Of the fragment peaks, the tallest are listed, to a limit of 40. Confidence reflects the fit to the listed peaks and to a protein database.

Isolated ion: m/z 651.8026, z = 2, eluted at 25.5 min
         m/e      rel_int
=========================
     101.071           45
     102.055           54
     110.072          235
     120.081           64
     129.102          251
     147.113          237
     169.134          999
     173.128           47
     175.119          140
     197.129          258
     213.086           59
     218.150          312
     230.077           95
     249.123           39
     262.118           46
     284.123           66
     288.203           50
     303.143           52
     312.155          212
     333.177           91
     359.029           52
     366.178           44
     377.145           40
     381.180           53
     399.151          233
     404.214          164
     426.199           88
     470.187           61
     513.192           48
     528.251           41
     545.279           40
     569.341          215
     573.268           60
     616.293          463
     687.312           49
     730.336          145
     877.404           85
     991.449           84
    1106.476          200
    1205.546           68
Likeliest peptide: PVDNFNPDADAK
ID confidence: high, 99%
Elemental formula: C56H83N15O21
Calculated monoisotopic mass: 1301.5888 Da
Explained intensity: 79%
Bond coverage: 10 of 11
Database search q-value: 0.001
Order not shown by the fragments: P7-D8
Fragment ions:
- 147.113: y1
- 218.150: y2
- 333.177: y3
- 404.214: y4
- 616.293: y6
- 730.336: y7
- 877.404: y8
- 991.449: y9
- 1106.476: y10
- 1205.546: y11
- 197.129: b2
- 312.155: b3
- 426.199: b4
- 573.268: b5
- 687.312: b6
- 129.102: y1-H2O
- 169.134: a2
- 213.086: internal PD
- 230.077: internal DN
- 262.118: internal NF
- 284.123: internal PDA
- 377.145: internal DNF
- 399.151: internal PDAD
- 470.187: internal PDADA
- 120.081: immonium F

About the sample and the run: The biological source of the sample is Canis lupus familiaris. The study asks how in vitro aging (serial passaging) of canine adipose-derived mesenchymal stem cells changes their gene expression and secretome. Conditioned serum-free medium was collected from cells of six donors at passages 3 and 6 and analysed by LC-MS/MS proteomics. The sample: strain: adipose-derived mesenchymal stem cells; material: secretome (conditioned culture medium); health: healthy donor; medium: serum-free DMEM low glucose, 48 h; extract: TCA/deoxycholate protein precipitation, trypsin digest. The digesting enzyme was trypsin. Tandem mass spectra were obtained on Q Exactive Plus.